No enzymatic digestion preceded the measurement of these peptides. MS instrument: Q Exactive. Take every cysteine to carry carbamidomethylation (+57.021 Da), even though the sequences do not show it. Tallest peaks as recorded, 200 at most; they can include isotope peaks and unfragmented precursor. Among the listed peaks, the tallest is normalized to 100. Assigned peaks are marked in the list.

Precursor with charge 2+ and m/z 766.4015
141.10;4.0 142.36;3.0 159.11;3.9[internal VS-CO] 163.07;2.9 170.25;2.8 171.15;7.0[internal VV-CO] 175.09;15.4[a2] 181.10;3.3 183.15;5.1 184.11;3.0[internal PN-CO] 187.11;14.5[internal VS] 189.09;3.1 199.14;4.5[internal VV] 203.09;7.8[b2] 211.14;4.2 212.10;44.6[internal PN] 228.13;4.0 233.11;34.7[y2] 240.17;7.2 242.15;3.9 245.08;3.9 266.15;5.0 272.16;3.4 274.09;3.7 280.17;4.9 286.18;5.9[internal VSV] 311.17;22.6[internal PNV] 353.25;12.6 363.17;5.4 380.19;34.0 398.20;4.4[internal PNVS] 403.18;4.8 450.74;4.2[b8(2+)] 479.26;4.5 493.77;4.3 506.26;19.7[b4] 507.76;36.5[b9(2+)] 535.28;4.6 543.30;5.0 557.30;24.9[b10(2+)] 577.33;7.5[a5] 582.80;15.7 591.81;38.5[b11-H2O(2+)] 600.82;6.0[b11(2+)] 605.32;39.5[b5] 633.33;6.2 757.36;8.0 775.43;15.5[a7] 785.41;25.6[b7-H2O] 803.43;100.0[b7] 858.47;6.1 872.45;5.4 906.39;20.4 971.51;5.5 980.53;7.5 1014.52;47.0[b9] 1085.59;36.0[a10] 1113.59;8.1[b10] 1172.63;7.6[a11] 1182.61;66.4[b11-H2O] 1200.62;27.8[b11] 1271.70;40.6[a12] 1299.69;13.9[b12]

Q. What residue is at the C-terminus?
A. D, aspartate.

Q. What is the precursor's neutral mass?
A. 1530.788 Da, found by subtracting 1.00728 from the m/z and multiplying the difference by 2.

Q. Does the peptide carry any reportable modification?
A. No reportable modification.

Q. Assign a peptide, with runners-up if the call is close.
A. MAFRVPTPNVSVVD, probability 0.99

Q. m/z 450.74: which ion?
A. m/z 450.74 = b8(2+); the first 8 residues (MAFRVPTP), charge 2+.

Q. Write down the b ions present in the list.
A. b2, b4, b5, b7, b8, b9, b10, b11 and b12.

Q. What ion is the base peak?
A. That's b7 at m/z 803.43, in other words the first 7 residues (MAFRVPT), charge 1+.